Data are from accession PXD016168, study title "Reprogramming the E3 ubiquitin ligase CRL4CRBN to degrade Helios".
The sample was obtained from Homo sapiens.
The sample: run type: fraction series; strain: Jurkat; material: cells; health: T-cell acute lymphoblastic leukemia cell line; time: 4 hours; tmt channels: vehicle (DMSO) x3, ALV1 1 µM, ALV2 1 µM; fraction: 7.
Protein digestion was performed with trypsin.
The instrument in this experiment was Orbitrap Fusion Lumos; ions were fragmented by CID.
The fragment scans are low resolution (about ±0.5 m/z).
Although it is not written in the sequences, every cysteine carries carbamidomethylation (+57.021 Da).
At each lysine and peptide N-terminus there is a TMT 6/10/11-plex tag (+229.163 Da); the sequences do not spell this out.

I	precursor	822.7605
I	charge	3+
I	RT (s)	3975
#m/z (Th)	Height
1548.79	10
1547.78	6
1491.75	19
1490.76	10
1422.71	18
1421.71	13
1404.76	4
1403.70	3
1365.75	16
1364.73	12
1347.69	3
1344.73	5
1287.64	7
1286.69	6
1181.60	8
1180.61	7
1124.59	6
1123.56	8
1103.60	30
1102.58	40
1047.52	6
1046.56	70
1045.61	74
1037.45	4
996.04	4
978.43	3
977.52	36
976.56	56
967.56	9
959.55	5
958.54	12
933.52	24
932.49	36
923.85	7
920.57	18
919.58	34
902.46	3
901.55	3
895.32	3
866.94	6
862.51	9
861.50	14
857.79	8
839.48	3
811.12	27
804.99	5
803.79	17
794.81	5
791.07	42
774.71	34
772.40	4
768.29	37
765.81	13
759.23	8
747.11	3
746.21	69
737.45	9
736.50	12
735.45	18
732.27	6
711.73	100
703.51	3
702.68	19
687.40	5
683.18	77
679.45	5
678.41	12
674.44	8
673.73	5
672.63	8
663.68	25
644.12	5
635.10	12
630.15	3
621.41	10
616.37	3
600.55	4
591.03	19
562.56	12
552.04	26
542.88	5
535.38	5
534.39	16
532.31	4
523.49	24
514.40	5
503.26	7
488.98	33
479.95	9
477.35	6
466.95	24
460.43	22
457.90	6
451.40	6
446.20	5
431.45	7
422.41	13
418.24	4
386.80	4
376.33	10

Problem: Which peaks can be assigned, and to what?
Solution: 376.33 [y1]; 477.35 [y2]; 534.39 [y3]; 621.41 [y4]; 678.41 [y5]; 735.45 [y6]; 919.58 [y8]; 460.43 [y8^2+]; 976.56 [y9]; 488.98 [y9^2+]; 1123.56 [y10]; 562.56 [y10^2+]; 1180.61 [y11]; 591.03 [y11^2+]; 1364.73 [y13]; 683.18 [y13^2+]; 1421.71 [y14]; 711.73 [y14^2+]; 768.29 [y15^2+]; 803.79 [y16^2+]; 532.31 [b4]; 861.50 [b9]; 932.49 [b10]; 466.95 [b10^2+]; 1045.61 [b11]; 523.49 [b11^2+]; 1102.58 [b12]; 552.04 [b12^2+]; 1286.69 [b14]; 1490.76 [b16]; 746.21 [b16^2+]; 1547.78 [b17]; 774.71 [b17^2+]; 901.55 [y8-18]; 1347.69 [y13-17]; 1403.70 [y14-18]; 1404.76 [y14-17]; 772.40 [b8-18]; 1181.60 [b13-18]; 535.38 [y3 isotope]; 679.45 [y5 isotope]; 862.51 [b9 isotope]; 920.57 [y8 isotope]; 933.52 [b10 isotope]; 977.52 [y9 isotope]; 1103.60 [b12 isotope]; 1124.59 [y10 isotope]

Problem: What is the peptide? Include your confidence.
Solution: ASGSGGGSAALGPSGFGPSGGSGTK (prob. 0.99)

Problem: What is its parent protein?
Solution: Bromodomain-containing protein 2 (BRD2, P25440), residues 590 to 614.

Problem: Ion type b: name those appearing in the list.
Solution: b4, b9, b10, b11, b12, b14, b16 and b17.